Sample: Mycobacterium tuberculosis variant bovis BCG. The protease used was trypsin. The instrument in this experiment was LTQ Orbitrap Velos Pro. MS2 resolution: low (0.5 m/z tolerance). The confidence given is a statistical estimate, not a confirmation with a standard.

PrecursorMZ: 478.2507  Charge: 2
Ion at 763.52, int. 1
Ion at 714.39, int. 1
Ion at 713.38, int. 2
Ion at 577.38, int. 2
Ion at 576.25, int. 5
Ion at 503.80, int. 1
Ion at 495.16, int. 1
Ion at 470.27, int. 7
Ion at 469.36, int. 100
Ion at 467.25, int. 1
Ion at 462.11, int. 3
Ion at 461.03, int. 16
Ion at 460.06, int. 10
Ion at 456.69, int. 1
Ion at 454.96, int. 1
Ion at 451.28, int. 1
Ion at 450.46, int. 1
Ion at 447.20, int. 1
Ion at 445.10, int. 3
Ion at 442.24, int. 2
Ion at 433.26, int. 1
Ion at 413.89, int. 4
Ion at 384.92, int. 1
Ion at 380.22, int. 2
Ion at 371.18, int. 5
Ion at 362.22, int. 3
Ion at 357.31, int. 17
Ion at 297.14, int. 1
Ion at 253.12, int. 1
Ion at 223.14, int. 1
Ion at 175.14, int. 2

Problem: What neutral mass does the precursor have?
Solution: Applying (m/z − 1.00728) × 2 yields 954.487 Da.

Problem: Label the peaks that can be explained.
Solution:
p-H2O^2	469.36
y6^2	357.31
y5	576.25
y7^2	413.89
b3-H2O	362.22
b3	380.22
y1	175.14
y5 13C	577.38

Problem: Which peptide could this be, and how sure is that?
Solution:
* EIHDSAKR [0.99]

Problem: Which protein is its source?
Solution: Biotin-dependent acyl-coenzyme A carboxylase alpha3 subunit (accA3, P96890), residues 264 to 271.

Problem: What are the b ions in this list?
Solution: b3.